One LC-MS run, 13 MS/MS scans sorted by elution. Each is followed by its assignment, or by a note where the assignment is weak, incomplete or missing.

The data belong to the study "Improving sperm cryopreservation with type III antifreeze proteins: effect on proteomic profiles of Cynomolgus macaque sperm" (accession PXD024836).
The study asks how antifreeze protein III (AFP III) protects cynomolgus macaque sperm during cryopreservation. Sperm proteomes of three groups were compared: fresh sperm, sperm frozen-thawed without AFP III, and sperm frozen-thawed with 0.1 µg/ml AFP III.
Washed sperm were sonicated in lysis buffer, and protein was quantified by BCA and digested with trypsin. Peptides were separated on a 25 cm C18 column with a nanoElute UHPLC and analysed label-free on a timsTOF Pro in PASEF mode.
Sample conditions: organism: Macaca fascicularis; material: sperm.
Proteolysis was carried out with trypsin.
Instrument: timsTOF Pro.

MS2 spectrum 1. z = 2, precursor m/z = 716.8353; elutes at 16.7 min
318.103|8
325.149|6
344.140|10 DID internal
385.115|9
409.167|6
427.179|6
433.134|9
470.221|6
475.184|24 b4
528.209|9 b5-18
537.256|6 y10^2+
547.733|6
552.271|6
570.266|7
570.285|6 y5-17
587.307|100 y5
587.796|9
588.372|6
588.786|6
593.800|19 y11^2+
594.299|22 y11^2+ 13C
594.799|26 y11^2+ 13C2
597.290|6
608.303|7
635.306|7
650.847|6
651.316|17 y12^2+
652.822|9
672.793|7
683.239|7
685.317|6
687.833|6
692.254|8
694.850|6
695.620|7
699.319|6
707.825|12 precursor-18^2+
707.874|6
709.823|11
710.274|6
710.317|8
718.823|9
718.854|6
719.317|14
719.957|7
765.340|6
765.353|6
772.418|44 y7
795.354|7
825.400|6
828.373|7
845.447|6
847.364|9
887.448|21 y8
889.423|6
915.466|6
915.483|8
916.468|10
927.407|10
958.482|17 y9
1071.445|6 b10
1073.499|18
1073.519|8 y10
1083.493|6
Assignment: MDIDADGKPQTNK - firm, 99%
Precursor error: -7.2 ppm; Share of listed intensity explained: 50%; Bond coverage: 8 of 12; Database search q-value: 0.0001; Termini: one end was not made by the enzyme

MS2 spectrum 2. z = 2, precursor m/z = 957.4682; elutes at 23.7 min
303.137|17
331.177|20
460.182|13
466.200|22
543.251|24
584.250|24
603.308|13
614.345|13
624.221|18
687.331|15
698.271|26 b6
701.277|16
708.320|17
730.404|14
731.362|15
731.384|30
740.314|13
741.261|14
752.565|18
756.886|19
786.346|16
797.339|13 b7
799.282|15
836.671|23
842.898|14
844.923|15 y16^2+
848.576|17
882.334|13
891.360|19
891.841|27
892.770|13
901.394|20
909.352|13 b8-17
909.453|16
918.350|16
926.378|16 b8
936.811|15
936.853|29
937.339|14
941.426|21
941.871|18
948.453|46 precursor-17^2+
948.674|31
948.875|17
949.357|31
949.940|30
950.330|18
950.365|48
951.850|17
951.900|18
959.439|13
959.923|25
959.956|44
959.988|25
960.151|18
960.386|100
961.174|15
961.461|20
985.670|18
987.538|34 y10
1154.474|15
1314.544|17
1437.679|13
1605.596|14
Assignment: SHQETDVEPLTNAIGSSK via the M+1 peak - tentative, 40%

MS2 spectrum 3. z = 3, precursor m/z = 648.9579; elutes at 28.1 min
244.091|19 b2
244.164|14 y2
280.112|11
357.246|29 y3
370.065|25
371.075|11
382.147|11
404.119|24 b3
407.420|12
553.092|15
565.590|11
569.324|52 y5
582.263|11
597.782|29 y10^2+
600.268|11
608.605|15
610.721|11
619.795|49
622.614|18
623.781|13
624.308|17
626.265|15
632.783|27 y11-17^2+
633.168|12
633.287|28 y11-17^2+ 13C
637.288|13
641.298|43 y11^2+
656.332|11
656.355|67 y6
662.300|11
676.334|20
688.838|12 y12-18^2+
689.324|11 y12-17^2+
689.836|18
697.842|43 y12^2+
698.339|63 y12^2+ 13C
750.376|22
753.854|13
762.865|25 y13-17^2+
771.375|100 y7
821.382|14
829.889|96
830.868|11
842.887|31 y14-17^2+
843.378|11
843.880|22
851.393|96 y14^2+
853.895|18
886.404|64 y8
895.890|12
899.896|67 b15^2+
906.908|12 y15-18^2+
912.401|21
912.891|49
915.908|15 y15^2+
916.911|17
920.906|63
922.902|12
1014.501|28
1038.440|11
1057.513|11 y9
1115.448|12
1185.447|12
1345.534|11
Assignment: NEC(+57.02)FLSHK(+43.01)DDSPDLPK - good, 85%
Precursor error: -8.5 ppm; Share of listed intensity explained: 53%; Bond coverage: 14 of 15; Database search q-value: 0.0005

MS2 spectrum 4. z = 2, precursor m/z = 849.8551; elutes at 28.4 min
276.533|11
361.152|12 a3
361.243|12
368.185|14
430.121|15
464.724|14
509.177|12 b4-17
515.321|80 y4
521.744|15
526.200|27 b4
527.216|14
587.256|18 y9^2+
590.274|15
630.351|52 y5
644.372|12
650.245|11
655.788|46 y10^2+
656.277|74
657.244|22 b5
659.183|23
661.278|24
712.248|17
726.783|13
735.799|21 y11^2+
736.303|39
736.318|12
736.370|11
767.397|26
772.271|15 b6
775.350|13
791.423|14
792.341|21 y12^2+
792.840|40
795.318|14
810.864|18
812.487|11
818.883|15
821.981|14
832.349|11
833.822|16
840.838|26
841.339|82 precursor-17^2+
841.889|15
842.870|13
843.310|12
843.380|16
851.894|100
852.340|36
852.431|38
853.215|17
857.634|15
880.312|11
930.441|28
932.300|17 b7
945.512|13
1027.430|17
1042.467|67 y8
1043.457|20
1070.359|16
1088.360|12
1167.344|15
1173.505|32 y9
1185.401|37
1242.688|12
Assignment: N(+0.98)LC(+57.02)HMDC(+57.02)HDLLNR - firm, 98%
Precursor error: -6.8 ppm; Share of listed intensity explained: 34%; Bond coverage: 9 of 12; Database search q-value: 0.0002

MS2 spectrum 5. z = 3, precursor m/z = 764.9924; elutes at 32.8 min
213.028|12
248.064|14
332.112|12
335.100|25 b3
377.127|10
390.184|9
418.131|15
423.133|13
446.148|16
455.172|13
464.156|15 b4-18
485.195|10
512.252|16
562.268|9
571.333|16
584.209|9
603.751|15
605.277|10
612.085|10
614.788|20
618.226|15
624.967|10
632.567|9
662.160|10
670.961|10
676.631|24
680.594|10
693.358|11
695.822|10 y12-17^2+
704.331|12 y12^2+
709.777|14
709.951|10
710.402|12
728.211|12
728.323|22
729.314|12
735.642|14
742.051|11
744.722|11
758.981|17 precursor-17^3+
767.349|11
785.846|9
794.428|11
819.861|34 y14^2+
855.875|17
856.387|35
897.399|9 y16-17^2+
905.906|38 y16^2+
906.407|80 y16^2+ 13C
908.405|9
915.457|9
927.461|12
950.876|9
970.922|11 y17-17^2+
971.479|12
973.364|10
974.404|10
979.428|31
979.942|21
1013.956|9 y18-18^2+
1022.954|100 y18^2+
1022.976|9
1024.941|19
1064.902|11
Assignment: SC(+57.02)SFTAAC(+57.02)C(+57.02)SHFSSVLTQNK via the M+1 peak - good, 85%
Share of listed intensity explained: 34%; Bond coverage: 5 of 19; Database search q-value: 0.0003

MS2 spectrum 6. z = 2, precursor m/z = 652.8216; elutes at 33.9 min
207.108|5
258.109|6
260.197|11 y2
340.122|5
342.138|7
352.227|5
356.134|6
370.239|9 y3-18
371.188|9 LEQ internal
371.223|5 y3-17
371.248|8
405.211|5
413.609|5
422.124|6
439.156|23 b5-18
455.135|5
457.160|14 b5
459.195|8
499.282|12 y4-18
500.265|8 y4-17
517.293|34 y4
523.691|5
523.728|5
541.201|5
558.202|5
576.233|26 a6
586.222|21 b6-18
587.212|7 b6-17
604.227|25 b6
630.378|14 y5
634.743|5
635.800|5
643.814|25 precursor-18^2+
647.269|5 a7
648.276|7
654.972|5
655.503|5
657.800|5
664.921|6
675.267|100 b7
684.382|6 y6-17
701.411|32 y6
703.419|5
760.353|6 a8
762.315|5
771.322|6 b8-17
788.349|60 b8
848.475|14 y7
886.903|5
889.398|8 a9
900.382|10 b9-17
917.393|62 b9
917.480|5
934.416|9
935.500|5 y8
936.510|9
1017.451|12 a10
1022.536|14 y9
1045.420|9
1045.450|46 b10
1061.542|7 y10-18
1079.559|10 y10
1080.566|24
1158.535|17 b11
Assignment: QD(-18.01)GSSFALEQLK - good, 85%
Precursor error: -9.3 ppm; Share of listed intensity explained: 77%; Bond coverage: 10 of 11; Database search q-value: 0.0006

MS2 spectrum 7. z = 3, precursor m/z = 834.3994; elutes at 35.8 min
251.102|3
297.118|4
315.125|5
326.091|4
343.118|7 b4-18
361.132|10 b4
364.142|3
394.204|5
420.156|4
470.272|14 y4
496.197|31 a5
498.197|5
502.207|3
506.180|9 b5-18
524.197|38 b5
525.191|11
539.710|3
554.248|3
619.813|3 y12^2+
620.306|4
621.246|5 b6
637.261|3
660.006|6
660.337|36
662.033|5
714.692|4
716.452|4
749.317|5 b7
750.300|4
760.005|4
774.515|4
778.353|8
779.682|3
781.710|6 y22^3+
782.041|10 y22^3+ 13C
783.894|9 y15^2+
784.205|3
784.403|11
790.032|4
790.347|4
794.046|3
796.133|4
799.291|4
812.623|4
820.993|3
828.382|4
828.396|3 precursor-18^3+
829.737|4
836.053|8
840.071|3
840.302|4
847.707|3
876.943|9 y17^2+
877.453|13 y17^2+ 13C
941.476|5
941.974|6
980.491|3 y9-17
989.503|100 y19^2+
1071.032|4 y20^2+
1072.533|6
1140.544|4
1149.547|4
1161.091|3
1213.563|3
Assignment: SASDYPQSVSLQSGPGHYAVPTPR - good, 90%
Precursor error: -8.7 ppm; Share of listed intensity explained: 55%; Bond coverage: 8 of 23; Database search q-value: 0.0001; Termini: one end was not made by the enzyme

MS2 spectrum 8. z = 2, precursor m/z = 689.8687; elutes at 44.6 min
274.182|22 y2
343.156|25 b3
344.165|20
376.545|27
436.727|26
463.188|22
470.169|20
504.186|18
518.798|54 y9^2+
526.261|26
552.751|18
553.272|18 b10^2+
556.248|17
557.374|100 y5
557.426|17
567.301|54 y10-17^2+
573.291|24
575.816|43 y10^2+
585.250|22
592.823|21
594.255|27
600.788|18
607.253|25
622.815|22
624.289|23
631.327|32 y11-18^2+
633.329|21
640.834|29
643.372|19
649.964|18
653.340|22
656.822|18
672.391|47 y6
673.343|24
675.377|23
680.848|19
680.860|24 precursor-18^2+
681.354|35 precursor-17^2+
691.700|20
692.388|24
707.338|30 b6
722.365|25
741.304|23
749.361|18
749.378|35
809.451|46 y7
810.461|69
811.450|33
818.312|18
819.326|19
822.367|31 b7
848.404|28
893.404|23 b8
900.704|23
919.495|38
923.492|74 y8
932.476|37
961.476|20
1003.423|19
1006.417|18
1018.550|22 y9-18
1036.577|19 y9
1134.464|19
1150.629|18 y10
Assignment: VENLNHDAIVVR - firm, 99%
Precursor error: -9.9 ppm; Share of listed intensity explained: 40%; Bond coverage: 8 of 11; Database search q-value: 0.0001; Termini: one end was not made by the enzyme

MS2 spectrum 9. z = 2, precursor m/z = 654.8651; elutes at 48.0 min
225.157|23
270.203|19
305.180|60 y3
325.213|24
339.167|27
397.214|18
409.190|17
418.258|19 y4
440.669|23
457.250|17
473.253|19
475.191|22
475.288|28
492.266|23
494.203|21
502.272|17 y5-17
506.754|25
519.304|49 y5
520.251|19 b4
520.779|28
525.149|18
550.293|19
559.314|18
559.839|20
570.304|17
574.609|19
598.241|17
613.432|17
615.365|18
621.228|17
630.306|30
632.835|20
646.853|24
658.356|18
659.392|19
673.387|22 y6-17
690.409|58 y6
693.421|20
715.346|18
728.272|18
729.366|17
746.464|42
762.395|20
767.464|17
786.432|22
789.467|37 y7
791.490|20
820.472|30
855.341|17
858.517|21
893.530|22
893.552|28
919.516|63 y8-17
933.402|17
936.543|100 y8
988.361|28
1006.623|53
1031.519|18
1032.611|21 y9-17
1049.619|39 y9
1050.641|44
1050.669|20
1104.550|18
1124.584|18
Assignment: MQIFVK(+43.01)TLTGK - good, 90%
Precursor error: -8.8 ppm; Share of listed intensity explained: 30%; Bond coverage: 7 of 10; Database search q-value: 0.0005

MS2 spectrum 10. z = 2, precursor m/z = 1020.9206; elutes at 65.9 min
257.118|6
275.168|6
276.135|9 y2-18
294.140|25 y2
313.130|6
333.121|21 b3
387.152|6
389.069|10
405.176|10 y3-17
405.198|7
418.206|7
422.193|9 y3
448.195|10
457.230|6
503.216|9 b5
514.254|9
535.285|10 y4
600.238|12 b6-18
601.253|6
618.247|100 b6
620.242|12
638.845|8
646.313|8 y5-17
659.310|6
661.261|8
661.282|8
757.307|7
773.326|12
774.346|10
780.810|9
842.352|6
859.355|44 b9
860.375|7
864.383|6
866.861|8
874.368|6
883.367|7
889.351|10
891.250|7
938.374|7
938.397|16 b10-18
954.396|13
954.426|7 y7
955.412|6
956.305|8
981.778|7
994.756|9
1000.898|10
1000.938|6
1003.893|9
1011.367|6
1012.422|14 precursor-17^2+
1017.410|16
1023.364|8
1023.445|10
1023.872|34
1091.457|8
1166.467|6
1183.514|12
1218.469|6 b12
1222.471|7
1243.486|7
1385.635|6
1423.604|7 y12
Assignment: TAC(+57.02)LGDPGSPMMC(+57.02)QLQQF - good, 90%
Precursor error: -15.0 ppm; Share of listed intensity explained: 42%; Bond coverage: 9 of 17; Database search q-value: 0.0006; Termini: one end was not made by the enzyme

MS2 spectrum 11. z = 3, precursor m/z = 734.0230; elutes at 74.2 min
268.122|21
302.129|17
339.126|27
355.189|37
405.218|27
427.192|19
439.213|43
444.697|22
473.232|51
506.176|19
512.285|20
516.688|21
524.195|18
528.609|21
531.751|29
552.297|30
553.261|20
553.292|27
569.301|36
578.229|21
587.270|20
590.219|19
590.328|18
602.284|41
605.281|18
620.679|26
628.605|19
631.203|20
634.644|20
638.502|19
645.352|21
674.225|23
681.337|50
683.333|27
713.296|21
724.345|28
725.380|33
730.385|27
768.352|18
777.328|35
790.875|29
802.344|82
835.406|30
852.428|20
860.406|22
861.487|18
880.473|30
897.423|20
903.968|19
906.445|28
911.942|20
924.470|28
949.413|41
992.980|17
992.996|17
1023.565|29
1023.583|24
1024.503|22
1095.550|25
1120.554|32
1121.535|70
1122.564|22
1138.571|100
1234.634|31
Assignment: no peptide assigned

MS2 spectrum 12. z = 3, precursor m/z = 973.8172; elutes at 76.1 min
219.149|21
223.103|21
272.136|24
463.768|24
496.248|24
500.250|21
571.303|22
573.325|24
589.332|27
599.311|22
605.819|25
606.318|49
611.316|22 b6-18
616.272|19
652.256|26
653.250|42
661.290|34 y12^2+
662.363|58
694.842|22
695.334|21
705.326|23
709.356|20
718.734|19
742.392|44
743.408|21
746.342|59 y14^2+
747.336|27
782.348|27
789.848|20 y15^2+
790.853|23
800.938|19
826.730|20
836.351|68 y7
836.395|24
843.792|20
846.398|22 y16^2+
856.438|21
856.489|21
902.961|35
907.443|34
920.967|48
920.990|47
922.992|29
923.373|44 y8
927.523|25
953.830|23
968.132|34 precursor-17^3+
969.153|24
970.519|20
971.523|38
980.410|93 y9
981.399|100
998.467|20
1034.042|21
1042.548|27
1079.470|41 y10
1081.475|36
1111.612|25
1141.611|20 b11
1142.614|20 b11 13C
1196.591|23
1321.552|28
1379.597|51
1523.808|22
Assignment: TPFVSPLLASQSLSIGNQVGSPESGHFY - good, 90%
Precursor error: -5.2 ppm; Share of listed intensity explained: 24%; Bond coverage: 9 of 27; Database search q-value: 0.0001; Termini: one end was not made by the enzyme

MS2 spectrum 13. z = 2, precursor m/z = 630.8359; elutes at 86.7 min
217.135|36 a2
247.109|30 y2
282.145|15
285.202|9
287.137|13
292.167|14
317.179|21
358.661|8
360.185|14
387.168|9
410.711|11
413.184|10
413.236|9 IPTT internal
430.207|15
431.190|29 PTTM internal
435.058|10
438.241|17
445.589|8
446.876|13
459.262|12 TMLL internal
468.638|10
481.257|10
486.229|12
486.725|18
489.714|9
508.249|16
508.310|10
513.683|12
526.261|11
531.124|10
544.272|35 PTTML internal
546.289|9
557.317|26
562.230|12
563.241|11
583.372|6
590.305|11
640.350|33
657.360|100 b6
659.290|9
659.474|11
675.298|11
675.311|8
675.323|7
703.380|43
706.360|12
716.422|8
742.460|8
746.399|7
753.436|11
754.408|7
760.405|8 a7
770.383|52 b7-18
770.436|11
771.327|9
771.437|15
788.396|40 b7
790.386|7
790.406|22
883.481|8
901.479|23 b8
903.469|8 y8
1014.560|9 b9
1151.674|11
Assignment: MIIPTTMLLPM - firm, 98%
Precursor error: -9.4 ppm; Share of listed intensity explained: 38%; Bond coverage: 5 of 10; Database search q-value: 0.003; Termini: one end was not made by the enzyme